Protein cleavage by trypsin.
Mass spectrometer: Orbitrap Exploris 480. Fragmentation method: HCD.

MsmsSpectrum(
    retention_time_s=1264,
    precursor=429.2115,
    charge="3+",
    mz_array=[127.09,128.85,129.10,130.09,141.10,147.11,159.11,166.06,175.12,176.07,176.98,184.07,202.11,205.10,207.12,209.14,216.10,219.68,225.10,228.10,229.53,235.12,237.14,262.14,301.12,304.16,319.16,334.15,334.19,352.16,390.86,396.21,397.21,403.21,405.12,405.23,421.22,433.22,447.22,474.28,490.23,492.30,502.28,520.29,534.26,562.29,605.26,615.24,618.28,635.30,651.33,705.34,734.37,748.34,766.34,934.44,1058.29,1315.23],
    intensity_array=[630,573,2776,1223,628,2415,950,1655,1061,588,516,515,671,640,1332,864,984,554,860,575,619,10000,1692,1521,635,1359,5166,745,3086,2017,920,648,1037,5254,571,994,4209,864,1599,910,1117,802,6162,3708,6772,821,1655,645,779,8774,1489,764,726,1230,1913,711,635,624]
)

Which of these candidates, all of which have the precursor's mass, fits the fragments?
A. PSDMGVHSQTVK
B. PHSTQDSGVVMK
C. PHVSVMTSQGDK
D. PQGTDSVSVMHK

Option C.

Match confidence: secure
Interpreted peaks: 235.12 = b2+ | 635.30 = y6+ | 534.26 = y5+ | 502.28 = b5-H2O+ | 403.21 = b4-H2O+ | 319.16 = y3+ | 421.22 = b4+ | 520.29 = b5+ | 334.19 = b3+ | 129.10 = y1-H2O+ | 147.11 = y1+ | 766.34 = y7+ | 237.14 = internal HV | 447.22 = y4+ | 262.14 = y2+ | 651.33 = b6+ | 207.12 = a2+ | 748.34 = y7-H2O+ | 130.09 = y1-NH3+ | 216.10 = internal SQ | 209.14 = internal HV-CO | 492.30 = a5+ | 618.28 = y6-NH3+ | 734.37 = b7-H2O+ | 934.44 = y9-H2O+ | 202.11 = b4-H2O++ | 301.12 = internal QGD